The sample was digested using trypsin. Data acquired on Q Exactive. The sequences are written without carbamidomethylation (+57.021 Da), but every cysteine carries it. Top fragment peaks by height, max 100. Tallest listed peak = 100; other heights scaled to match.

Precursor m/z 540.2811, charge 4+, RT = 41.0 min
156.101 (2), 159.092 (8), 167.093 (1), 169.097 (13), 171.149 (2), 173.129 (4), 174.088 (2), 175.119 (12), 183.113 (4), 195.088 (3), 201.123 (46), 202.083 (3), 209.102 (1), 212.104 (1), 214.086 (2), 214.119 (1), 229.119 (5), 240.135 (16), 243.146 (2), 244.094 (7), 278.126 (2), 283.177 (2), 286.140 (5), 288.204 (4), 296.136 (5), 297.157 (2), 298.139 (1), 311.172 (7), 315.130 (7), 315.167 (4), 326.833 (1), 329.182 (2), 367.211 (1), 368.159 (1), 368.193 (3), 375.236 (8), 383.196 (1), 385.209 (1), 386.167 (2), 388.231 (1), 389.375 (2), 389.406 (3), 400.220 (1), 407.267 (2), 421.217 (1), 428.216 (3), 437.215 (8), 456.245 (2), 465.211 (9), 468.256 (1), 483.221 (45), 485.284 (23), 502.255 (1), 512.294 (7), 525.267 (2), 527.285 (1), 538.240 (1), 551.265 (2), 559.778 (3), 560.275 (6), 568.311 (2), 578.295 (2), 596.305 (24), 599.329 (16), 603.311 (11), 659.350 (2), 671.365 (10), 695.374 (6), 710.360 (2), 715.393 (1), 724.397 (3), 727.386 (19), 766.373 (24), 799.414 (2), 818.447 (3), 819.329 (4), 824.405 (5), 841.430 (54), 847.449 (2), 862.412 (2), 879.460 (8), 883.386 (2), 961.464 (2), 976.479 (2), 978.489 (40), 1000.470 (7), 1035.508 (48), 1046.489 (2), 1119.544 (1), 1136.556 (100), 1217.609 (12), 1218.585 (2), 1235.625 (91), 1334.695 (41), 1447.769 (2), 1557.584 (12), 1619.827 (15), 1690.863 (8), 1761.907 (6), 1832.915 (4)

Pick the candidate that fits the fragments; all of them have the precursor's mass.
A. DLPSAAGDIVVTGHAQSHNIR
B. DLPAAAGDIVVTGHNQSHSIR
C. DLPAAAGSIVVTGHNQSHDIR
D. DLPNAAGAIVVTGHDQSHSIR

B, namely DLPAAAGDIVVTGHNQSHSIR.

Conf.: 0.98
Fragment ions: GH-CO internal = 167.093, PA internal = 169.097, y1 = 175.119, GH internal = 195.088, a2 = 201.123, AAA internal = 214.119, b2 = 229.119, PAA internal = 240.135, AGD internal = 244.094, TGH-H2O internal = 278.126, GDI internal = 286.140, y2 = 288.204, TGH internal = 296.136, PAAA internal = 311.172, AAGD internal = 315.130, y8^3 = 326.833, PAAAG internal = 368.193, y3 = 375.236, GDIV internal = 385.209, y7^2 = 421.217, PAAAGD internal = 483.221, y4 = 512.294, y10-H2O^2 = 559.778, y10-NH3^2 = 560.275, a7 = 568.311, b7-H2O = 578.295, b7 = 596.305, y5 = 599.329, b14^2 = 659.350, y6-NH3 = 710.360, y13-H2O^2 = 715.393, y13^2 = 724.397, y6 = 727.386, y7 = 841.430, y8-NH3 = 961.464, y8 = 978.489, y9 = 1035.508, y10-NH3 = 1119.544, y10 = 1136.556, y11-H2O = 1217.609, y11 = 1235.625, y12 = 1334.695, y13 = 1447.769, y15 = 1619.827, y16 = 1690.863, y17 = 1761.907
Further peaks fit a co-eluting peptide: FM[Oxidation]AHCGVQWPNVR (3+, m/z 539.92): y3 = 388.231, y4 = 485.284, y5 = 671.365, b7 = 819.329